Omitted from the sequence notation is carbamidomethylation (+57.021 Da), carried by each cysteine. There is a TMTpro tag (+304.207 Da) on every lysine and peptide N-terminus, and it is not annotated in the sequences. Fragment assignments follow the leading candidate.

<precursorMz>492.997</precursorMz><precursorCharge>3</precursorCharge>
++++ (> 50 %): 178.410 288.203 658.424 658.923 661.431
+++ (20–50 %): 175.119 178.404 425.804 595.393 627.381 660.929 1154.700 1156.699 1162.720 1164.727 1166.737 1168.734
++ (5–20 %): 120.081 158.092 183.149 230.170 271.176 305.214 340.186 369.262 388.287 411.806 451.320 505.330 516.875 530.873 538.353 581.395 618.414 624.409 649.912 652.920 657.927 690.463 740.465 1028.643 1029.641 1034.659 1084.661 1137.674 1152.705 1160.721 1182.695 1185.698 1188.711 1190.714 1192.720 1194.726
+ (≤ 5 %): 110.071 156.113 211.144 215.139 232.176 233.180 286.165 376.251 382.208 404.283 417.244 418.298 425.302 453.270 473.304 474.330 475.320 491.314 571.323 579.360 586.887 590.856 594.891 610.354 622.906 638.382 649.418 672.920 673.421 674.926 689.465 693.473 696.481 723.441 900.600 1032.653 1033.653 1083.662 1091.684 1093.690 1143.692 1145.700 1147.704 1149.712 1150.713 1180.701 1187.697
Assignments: 175.119 y1 +R | 288.203 y2 +L | 417.244 y3 +E | 627.381 y5 +PI | 740.465 y6 +L | 369.262 b1++ +K | 425.804 b2++ +L | 474.330 b3++ +P | 530.873 b4++ +I | 595.393 b5++ +E | 158.092 y1-NH3 | 271.176 y2-NH3 | 610.354 y5-NH3 | 723.441 y6-NH3 | 340.186 internal PIE | 453.270 internal LPIE | 305.214 intact tag
Likeliest peptide: KLPIELR, probability 0.99
Modified residues: only the fixed ones
Chemical formula: C56[13C]14H123N13[15N]4O16
Intensity explained: 26%
Cleavages seen: 6 of 6
Protein match: Pyridoxal phosphate phosphatase PHOSPHO2 (PHOSPHO2, Q8TCD6)
Precursor neutral mass: 1475.969 Da

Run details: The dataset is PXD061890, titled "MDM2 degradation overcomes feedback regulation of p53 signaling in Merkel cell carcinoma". The sample was obtained from Homo sapiens. Protease used: trypsin. Spectra were recorded on Orbitrap Fusion Lumos using HCD fragmentation.